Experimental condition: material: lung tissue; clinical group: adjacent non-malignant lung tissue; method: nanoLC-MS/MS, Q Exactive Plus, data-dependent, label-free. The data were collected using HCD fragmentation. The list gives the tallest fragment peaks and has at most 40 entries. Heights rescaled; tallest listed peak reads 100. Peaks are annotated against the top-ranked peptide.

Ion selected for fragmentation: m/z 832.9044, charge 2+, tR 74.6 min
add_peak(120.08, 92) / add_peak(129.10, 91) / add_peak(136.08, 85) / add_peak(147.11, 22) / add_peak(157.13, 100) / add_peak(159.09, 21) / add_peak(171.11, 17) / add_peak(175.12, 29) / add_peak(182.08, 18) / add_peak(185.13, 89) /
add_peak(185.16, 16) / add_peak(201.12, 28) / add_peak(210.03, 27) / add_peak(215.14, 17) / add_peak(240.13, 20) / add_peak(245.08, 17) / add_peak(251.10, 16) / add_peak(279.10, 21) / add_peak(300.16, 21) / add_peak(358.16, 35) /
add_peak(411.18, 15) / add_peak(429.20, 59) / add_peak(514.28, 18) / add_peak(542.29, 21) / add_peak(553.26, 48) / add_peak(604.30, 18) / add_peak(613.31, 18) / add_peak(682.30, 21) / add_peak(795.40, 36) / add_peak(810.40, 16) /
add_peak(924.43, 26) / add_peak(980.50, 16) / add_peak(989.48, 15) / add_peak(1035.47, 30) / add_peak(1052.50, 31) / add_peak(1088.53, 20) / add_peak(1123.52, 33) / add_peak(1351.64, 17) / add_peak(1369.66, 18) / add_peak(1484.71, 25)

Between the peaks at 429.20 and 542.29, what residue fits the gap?
The difference is 113.09, which corresponds to leucine or isoleucine (L/I), residue mass 113.08.

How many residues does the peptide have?
14 residues in total.

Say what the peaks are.
182.08 = y1 +Y | 553.26 = y4 +KEN | 682.30 = y5 +E | 795.40 = y6 +L | 924.43 = y7 +E | 1052.50 = y8 +Q | 1123.52 = y9 +A | 1351.64 = y11 +DL | 185.13 = b2 +AL | 429.20 = b4 +ED | 542.29 = b5 +L | 613.31 = b6 +A | 1369.66 = b12 | 279.10 = y2-NH3 | 1035.47 = y8-NH3 | 411.18 = b4-H2O | 157.13 = a2 | 245.08 = ED internal | 300.16 = DLA internal | 358.16 = LED internal | 136.08 = Imm-Y

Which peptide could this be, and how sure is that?
ALEDLAQELEKENY - 0.99